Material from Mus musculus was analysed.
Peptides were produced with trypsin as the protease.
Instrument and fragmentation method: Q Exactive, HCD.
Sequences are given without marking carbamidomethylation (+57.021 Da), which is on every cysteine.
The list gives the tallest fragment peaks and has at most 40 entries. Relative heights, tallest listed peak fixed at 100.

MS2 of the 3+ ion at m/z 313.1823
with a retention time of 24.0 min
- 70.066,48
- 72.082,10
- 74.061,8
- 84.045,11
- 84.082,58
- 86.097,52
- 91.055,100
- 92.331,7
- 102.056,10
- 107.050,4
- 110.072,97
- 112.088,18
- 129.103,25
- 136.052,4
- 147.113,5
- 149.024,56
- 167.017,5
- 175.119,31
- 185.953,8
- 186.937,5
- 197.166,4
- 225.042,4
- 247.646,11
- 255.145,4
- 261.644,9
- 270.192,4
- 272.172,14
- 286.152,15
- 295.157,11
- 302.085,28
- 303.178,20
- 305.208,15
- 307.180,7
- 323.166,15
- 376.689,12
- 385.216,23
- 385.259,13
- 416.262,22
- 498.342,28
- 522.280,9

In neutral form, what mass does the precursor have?
936.525 Da; that is (m/z − 1.00728) times 3.

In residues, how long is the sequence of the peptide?
Number of residues: 7.

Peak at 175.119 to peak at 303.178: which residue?
The distance between the peaks is 128.059, which fits the residue mass of glutamine (Q), 128.059.

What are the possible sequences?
{"RLDHLQR": 0.90}

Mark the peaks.
y1 +R = 175.119 | y2 +Q = 303.178 | y3 +L = 416.262 | b2 +RL = 270.192 | b3 +D = 385.216 | b4 +H = 522.280 | b4(2+) = 261.644 | y2-NH3 = 286.152 | precursor-H2O(3+) = 307.180 | imm Q-NH3 = 84.045 | imm L/I = 86.097 | imm H = 110.072 | imm R-NH3 = 112.088

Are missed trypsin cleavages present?
1, after R1.

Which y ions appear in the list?
y1, y2 and y3.

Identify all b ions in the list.
b2, b3 and b4.